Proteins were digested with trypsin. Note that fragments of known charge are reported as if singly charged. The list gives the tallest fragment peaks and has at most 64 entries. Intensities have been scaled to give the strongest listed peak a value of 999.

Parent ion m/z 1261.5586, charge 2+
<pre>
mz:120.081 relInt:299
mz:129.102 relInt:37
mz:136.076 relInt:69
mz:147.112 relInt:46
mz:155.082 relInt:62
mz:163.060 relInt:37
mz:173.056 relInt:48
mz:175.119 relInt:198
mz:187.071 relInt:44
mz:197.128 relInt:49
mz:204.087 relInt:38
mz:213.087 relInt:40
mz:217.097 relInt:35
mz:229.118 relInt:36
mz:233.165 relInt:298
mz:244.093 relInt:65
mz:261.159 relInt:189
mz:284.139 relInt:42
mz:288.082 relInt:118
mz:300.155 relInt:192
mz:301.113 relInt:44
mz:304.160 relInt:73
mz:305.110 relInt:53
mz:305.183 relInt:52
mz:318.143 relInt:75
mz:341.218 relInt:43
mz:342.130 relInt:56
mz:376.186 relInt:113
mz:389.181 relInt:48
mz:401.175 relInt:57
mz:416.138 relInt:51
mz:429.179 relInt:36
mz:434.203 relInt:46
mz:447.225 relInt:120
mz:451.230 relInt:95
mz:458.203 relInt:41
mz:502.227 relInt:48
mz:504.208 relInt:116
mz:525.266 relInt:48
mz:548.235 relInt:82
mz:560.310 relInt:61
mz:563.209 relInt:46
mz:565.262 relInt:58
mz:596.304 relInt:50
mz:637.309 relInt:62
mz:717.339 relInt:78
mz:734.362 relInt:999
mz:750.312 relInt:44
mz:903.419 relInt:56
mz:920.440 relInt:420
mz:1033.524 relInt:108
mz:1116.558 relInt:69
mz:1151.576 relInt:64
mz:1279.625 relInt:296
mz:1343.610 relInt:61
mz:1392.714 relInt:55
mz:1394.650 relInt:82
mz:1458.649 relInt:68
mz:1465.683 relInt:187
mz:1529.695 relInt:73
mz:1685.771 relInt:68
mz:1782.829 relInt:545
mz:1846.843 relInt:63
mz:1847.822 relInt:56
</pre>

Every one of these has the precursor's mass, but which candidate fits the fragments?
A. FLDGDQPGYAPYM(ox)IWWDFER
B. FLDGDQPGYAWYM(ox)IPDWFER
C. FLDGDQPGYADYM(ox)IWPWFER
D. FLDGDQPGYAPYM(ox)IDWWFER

C, which is FLDGDQPGYADYM(ox)IWPWFER. Matched ions (b and y): 9 for A, 10 for B, 12 for C and 10 for D.

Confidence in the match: near certain
Identified fragments:
175.119 y1
304.160 y2
451.230 y3
637.309 y4
734.362 y5
920.440 y6
1033.524 y7
1458.649 y10
1529.695 y11
261.159 b2
376.186 b3
548.235 b5
434.203 y3-NH3
717.339 y5-NH3
903.419 y6-NH3
1116.558 y8-CH4SO
1279.625 y9-CH4SO
1394.650 y10-CH4SO
1465.683 y11-CH4SO
1685.771 y13-CH4SO
1782.829 y14-CH4SO
233.165 a2
155.082 PG internal
173.056 DG internal
187.071 AD internal
229.118 LD internal
244.093 DQ internal
284.139 WP internal
288.082 DGD internal
301.113 GDQ internal
318.143 PGY internal
389.181 PGYA internal
416.138 DGDQ internal
504.208 PGYAD internal
120.081 F immonium
136.076 Y immonium